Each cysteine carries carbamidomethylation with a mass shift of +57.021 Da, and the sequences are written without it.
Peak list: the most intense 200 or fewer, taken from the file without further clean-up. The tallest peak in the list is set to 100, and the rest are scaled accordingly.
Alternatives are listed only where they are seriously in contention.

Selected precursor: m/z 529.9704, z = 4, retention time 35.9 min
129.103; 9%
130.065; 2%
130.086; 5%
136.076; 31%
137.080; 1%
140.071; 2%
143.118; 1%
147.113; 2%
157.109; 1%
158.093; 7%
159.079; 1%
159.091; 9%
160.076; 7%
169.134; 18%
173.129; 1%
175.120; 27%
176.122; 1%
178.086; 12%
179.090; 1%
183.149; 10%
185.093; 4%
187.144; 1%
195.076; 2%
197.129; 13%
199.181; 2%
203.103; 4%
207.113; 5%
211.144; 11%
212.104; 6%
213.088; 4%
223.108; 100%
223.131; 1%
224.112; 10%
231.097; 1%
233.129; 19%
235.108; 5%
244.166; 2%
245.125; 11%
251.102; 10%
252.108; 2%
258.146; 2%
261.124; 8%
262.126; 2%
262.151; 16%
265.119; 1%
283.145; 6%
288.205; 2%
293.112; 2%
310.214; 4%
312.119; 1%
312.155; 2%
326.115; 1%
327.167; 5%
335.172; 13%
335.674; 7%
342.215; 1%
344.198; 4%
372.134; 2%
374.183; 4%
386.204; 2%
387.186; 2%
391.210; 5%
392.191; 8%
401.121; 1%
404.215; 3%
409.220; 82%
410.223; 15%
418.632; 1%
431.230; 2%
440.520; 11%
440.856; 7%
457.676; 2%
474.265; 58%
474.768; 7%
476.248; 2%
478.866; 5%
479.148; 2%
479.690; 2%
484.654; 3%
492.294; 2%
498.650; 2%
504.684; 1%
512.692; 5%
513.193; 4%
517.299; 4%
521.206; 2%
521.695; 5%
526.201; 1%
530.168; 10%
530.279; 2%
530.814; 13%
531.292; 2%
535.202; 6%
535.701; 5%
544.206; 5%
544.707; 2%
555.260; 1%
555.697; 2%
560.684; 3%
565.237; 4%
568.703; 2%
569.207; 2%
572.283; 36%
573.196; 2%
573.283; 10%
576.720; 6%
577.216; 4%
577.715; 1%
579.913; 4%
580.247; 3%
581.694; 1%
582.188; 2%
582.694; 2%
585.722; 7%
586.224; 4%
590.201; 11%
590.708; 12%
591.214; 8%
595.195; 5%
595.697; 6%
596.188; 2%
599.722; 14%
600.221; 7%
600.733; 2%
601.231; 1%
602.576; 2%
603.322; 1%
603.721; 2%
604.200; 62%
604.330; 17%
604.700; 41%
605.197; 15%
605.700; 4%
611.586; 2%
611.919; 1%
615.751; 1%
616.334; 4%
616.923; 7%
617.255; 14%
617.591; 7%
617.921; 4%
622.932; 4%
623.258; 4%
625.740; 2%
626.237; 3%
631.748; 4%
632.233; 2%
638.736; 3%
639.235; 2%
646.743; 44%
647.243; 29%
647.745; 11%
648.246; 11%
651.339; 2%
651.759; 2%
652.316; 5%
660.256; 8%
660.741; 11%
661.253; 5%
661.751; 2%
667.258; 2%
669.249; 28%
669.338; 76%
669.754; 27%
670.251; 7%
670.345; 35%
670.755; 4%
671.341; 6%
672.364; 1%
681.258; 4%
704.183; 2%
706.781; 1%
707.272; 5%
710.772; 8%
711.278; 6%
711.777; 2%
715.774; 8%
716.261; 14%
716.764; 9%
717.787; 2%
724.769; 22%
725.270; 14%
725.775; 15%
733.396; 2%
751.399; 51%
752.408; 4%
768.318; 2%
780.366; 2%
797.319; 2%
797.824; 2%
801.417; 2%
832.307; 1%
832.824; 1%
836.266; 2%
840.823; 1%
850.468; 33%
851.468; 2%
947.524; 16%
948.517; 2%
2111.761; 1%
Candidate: SYETTTDCPNLQPYFSR with a calcium ion in place of two protons (+37.947 Da) (unlocalised)
Match confidence: 0.40
Lower-ranked matches: none
What each peak is: y1 (175.12), y2 (262.15), y3 (409.22), y4 (572.28), y5 (669.34), y5^2 (335.17), y11^2 (717.79), y12^2 (768.32), b2 (251.10), b7 (836.27), y1-H2O (157.11), y1-NH3 (158.09), y2-NH3 (245.13), y3-H2O (391.21), y3-NH3 (392.19), y4-NH3 (555.26), y5-NH3 (652.32), y6-NH3 (780.37), a2 (223.11), internal-CPN (372.13), Imm-Y (136.08), Imm-Y M+1 (137.08), y1 M+1 (176.12), a2 M+1 (224.11), b2 M+1 (252.11), y5^2 M+1 (335.67), y3 M+1 (410.22), y4 M+1 (573.28), y5 M+1 (670.35)

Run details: The sample analysed here came from Homo sapiens. Proteolytic enzyme: trypsin. Note that the data were acquired on Q Exactive with HCD fragmentation.